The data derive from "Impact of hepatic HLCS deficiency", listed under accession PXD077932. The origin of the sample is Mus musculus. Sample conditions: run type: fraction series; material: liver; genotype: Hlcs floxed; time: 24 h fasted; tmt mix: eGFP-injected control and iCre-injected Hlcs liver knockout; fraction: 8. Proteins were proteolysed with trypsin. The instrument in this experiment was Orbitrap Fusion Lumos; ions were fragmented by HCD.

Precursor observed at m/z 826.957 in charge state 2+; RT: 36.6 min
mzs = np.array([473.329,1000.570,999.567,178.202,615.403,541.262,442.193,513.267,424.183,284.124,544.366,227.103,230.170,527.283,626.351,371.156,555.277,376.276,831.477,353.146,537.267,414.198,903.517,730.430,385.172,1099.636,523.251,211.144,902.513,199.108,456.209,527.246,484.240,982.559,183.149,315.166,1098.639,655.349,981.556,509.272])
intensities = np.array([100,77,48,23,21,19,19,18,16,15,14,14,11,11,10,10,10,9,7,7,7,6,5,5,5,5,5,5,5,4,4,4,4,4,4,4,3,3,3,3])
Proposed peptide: IPEGSAVPATDAAPK[+229.1629] (near certain)
Intensity explained: 68% | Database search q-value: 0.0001 | Protein: Septin-9 (Septin9, Q80UG5) | Order not fixed by the main ion series: I1-P2, E3-S5
Interpreted peaks: 183.149 = a2 | 199.108 = int. PE-CO | 211.144 = b2 | 227.103 = int. PE | 230.170 = intact tag | 284.124 = int. PEG | 315.166 = int. GSAV | 371.156 = int. PEGS | 376.276 = y1 | 385.172 = int. PATD | 442.193 = int. PEGSA | 456.209 = int. PATDA | 473.329 = y2 | 484.240 = b5 | 527.246 = int. PATDAA | 527.283 = a6 | 537.267 = b6-H2O | 541.262 = int. PEGSAV | 544.366 = y3 | 555.277 = b6 | 615.403 = y4 | 730.430 = y5 | 831.477 = y6 | 902.513 = y7 | 903.517 = y7 isotope | 981.556 = y8-H2O | 982.559 = y8-H2O isotope | 999.567 = y8 | 1098.639 = y9